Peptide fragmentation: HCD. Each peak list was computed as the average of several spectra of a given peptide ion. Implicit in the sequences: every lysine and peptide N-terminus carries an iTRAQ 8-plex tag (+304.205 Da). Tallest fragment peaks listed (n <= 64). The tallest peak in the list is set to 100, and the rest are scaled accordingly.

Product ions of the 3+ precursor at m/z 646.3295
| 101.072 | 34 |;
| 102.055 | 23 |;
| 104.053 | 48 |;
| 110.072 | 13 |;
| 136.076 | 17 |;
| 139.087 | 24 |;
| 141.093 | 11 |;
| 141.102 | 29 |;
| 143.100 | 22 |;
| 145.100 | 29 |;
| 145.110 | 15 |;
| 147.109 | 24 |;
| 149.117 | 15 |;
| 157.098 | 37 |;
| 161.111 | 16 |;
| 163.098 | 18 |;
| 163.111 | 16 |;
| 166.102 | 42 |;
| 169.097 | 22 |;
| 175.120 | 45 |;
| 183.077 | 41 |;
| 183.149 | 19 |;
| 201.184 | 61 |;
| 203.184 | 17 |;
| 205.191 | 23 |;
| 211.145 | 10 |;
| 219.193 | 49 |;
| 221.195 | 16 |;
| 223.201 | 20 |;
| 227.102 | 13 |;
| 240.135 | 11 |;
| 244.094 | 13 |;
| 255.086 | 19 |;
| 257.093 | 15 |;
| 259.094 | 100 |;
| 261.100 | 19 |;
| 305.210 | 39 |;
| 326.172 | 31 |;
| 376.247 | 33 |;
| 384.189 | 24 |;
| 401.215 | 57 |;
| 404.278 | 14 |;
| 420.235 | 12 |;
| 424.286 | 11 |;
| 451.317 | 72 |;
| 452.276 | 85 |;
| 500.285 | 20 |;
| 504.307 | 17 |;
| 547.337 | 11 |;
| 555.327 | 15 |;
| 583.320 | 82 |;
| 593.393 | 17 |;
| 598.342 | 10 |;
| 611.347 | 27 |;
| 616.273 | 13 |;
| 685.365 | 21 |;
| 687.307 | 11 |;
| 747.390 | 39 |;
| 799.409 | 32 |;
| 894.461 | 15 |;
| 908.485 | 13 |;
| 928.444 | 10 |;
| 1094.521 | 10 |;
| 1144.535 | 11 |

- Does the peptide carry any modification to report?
  No, none.

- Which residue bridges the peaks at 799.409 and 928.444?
  The peaks are 129.035 apart, matching glutamate (E) with residue mass 129.043.

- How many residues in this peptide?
  14 residues in total.

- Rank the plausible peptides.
  FMPLDTENGQVPER
Confidence: 99%

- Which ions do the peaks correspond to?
  101.072 → immonium Q
102.055 → immonium E
104.053 → immonium M
175.120 → y1
305.210 → cleaved tag
326.172 → internal PLD
384.189 → y3-NH3
401.215 → y3
424.286 → a1
452.276 → b1
500.285 → y4
555.327 → a2
583.320 → b2
685.365 → y6
799.409 → y7
908.485 → b5
928.444 → y8
1144.535 → y10

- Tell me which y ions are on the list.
  y1, y3, y4, y6, y7, y8 and y10.

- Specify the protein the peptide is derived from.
  Cell division protein ZapD (zapD, P36680), residues 226 to 239.

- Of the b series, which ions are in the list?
  b1, b2 and b5.

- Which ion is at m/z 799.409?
  At m/z 799.409: y7, corresponding to the last 7 residues (NGQVPER), charge 1+.